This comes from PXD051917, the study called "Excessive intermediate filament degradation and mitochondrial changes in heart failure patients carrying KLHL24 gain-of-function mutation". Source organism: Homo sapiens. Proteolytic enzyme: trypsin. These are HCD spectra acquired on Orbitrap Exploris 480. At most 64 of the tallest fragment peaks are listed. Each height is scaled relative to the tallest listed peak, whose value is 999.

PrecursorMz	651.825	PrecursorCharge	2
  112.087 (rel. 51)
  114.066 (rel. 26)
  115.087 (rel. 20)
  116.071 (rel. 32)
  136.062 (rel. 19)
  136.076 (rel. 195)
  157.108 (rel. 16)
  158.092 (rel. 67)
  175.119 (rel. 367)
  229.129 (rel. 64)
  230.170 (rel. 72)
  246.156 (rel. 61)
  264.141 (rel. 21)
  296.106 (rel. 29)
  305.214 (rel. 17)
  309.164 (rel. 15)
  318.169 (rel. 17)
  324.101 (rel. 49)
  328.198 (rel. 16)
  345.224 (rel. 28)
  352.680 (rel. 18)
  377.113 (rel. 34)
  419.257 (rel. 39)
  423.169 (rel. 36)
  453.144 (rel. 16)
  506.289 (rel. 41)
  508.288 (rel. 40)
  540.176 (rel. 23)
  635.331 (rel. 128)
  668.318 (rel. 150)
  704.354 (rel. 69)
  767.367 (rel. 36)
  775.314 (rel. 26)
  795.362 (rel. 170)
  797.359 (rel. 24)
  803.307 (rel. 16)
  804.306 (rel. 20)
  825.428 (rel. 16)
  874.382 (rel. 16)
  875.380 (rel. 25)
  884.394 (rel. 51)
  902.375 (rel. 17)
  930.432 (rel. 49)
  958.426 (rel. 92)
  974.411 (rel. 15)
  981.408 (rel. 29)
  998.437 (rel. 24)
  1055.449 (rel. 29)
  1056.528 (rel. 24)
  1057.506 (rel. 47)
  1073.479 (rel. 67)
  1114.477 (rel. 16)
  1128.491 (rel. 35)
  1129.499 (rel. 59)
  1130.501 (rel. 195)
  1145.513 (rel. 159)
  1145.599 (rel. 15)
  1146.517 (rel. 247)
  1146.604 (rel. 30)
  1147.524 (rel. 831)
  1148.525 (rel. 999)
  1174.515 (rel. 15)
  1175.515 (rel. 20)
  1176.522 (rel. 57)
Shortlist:
1. [+304.2071]-NSEC[+57.0215]YVAR - very strong
PTMs: a TMTpro tag on the N-terminus and carbamidomethylation on C4 | Monoisotopic mass: 1301.6359 Da | Explained intensity: 35% | Protein: Titin (TTN, Q8WZ42) | Position in protein: 24438-24445 | Neutral mass: 1301.635 Da | Residues whose order the peaks leave open: none
Labelled peaks: immonium R-NH3 112.087; immonium Y 136.076; y1-H2O 157.108; y1-NH3 158.092; y1 175.119; y2-NH3 229.129; y2 246.156; whole tag 305.214; y3-NH3 328.198; y3 345.224; int(SEC[+57.0215]) 377.113; b1 419.257; int(C[+57.0215]YV) 423.169; int(EC[+57.0215]Y) 453.144; b2 506.289; y4 508.288; int(SEC[+57.0215]Y) 540.176; b3 635.331; y5 668.318; a4 767.367; b4 795.362; y6 797.359; y7 884.394; a5 930.432; b5 958.426